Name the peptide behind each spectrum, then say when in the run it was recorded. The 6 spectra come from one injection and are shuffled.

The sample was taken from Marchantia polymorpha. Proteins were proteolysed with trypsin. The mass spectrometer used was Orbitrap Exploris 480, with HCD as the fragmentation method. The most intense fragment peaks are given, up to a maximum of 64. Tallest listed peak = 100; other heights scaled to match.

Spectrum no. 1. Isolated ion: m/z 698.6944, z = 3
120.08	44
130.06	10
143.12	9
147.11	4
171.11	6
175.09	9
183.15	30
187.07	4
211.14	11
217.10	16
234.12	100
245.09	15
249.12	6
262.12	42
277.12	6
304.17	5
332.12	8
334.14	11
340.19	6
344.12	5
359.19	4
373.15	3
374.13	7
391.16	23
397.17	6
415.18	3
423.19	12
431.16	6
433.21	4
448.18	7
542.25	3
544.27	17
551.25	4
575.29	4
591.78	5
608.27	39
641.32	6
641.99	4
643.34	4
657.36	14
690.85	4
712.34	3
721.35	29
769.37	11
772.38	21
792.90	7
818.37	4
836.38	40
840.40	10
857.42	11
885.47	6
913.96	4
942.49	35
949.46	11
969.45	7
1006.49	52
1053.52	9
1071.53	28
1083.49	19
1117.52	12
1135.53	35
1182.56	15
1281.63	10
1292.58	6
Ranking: {"VAPIEGFVVVNEAGHNQGTR": "99%"}
Peaks accounted for: {"imm F": 120.08, "y10": 1083.49, "y11": 1182.56, "y7": 769.37, "y16^2": 857.42, "y12": 1281.63, "y8": 840.40, "a2": 143.12, "y15^2": 792.90, "y9": 969.45, "b2": 171.11, "y12^2": 641.32, "y11^2": 591.78, "y5": 575.29, "y17^2": 913.96, "y13^2": 690.85, "y18^3": 641.99, "y6": 712.34, "y10^2": 542.25}
Probable co-eluting peptide: NFEGLDLGQM[Oxidation]EK (2+), giving y1 147.11, b2 262.12, b3 391.16, y3 423.19, b4 448.18, y4 551.25, y5 608.27, y6 721.35, y7 836.38, y8 949.46, y9 1006.49, y10 1135.53
RT (min): 74.1

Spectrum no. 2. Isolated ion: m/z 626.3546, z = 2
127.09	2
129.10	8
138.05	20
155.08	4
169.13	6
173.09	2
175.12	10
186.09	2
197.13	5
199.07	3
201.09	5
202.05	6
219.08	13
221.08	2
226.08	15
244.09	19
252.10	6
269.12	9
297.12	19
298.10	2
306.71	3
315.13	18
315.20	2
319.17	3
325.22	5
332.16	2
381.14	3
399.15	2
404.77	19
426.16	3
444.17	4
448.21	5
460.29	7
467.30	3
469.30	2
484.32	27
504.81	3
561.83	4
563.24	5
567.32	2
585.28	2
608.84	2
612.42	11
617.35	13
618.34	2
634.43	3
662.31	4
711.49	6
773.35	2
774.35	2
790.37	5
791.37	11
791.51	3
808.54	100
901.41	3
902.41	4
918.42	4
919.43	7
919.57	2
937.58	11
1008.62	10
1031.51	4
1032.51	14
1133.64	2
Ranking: {"ENAEPVKPLVR": "99%"}
Peaks accounted for: {"y7": 808.54, "y4": 484.32, "y7^2": 404.77, "b3-18": 297.12, "b2": 244.09, "b3": 315.13, "b2-18": 226.08, "precursor-18^2": 617.35, "y5": 612.42, "y8": 937.58, "y9": 1008.62, "y1": 175.12, "y8-18^2": 460.29, "y6": 711.49, "PV-28 internal": 169.13, "AE internal": 201.09, "PV internal": 197.13, "PVK internal": 325.22, "y10^2": 561.83, "b4": 444.17, "y7-17": 791.51, "y9^2": 504.81, "y4-17": 467.30, "y5^2": 306.71, "b4-18": 426.16, "PVKPLV internal": 634.43, "y8^2": 469.30, "NA internal": 186.09, "AE-28 internal": 173.09, "b3-17": 298.10, "y8-18": 919.57}
Probable co-eluting peptide: AM[Oxidation]LQQVDEGSR (2+), giving b2 219.08, y3 319.17, b3 332.16, y4 448.21, y5 563.24, y6 662.31, y7 790.37, y8 918.42, y9 1031.51
RT (min): 35.9

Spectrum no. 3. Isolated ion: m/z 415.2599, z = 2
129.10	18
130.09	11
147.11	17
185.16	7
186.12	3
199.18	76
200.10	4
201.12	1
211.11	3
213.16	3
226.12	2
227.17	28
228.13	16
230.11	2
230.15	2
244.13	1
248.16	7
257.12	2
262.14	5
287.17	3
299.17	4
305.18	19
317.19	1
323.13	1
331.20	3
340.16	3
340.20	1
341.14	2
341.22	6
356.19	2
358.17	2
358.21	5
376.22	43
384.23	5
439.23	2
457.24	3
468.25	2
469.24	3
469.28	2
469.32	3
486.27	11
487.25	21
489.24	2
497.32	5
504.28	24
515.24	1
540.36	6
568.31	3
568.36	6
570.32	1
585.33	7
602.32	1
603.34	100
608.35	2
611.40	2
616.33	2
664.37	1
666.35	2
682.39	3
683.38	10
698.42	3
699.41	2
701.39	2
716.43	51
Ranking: {"ILVQAGTK": "99%"}
Peaks accounted for: {"y6": 603.34, "a2": 199.18, "y7": 716.43, "y4": 376.22, "b2": 227.17, "y5": 504.28, "y5-17": 487.25, "y3": 305.18, "y1-18": 129.10, "y1": 147.11, "VQ internal": 228.13, "y5-18": 486.27, "y1-17": 130.09, "y6-18": 585.33, "LV-28 internal": 185.16, "y2": 248.16, "LVQ internal": 341.22, "y4-18": 358.21, "VQA internal": 299.17, "QA internal": 200.10, "LV internal": 213.16, "y7-18": 698.42, "y3-18": 287.17, "QAGT internal": 358.17, "y2-18": 230.15, "QAG internal": 257.12, "VQAG internal": 356.19, "AGT internal": 230.11, "y5-17^2": 244.13}
RT (min): 31.7

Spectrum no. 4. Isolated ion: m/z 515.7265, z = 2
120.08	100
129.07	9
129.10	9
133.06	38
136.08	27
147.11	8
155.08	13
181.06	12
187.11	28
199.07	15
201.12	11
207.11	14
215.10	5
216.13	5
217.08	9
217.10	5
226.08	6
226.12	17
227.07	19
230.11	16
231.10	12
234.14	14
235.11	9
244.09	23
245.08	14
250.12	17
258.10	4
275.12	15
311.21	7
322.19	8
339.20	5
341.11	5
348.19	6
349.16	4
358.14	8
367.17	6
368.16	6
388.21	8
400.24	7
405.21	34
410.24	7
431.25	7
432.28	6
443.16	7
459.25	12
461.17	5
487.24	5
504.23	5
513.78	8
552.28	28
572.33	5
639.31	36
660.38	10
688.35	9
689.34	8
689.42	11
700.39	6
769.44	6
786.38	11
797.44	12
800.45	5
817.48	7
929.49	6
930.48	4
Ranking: {"EDFSFGNSK": "99%"}
Peaks accounted for: {"imm F": 120.08, "y6": 639.31, "y4": 405.21, "y5": 552.28, "b2-18": 227.07, "b2": 245.08, "y2": 234.14, "y7": 786.38, "y1-18": 129.10, "a2": 217.08, "y1": 147.11, "y3": 348.19, "y2-18": 216.13, "b4-18": 461.17}
RT (min): 57.4

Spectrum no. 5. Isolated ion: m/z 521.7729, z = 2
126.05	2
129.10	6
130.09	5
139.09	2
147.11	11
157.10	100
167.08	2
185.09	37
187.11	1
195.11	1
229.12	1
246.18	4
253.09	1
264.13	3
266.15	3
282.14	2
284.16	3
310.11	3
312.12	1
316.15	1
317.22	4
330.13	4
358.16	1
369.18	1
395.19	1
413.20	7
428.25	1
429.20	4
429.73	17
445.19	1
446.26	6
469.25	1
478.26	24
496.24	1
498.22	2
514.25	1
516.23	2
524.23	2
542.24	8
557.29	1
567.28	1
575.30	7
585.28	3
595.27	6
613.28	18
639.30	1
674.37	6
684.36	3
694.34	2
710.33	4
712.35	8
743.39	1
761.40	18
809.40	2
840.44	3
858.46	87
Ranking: {"SPPSVEEAVK": "99%"}
Peaks accounted for: {"a2": 157.10, "y8": 858.46, "b2": 185.09, "y9^2": 478.26, "PSVEEA internal": 613.28, "y7": 761.40, "y8^2": 429.73, "y1": 147.11, "PSVEE internal": 542.24, "PSVE internal": 413.20, "y5": 575.30, "y4": 446.26, "y6": 674.37, "y1-18": 129.10, "y1-17": 130.09, "y3": 317.22, "EEA internal": 330.13, "y2": 246.18, "VEEA internal": 429.20, "PSV-18 internal": 266.15, "y8-18": 840.44, "PSV internal": 284.16, "b3-18": 264.13, "b2-18": 167.08, "b3": 282.14, "PP internal": 195.11, "PPSVEE internal": 639.30, "y5-18": 557.29, "EEA-18 internal": 312.12, "VE internal": 229.12, "SVEE internal": 445.19, "SV internal": 187.11, "y4-18": 428.25, "VEE internal": 358.16, "y7-18": 743.39, "SVE internal": 316.15, "y9-18^2": 469.25, "b4": 369.18}
RT (min): 40.0

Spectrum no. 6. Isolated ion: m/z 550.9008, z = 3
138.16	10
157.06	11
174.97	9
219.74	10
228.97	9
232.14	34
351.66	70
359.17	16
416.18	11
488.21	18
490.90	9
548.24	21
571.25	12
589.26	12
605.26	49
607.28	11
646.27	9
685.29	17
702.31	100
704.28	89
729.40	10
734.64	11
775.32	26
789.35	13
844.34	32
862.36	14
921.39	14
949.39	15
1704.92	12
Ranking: {"RSDETDASSPGNSDGR": "99%"}
Peaks accounted for: {"y7": 702.31, "b6": 704.28, "y7^2": 351.66, "y6": 605.26, "y2": 232.14, "b8-18": 844.34, "b7": 775.32, "y5": 548.24, "b4": 488.21, "y7-17": 685.29, "b3": 359.17, "b9": 949.39, "a9": 921.39, "b8": 862.36, "y8": 789.35, "b5-18": 571.25, "b5": 589.26}
RT (min): 15.1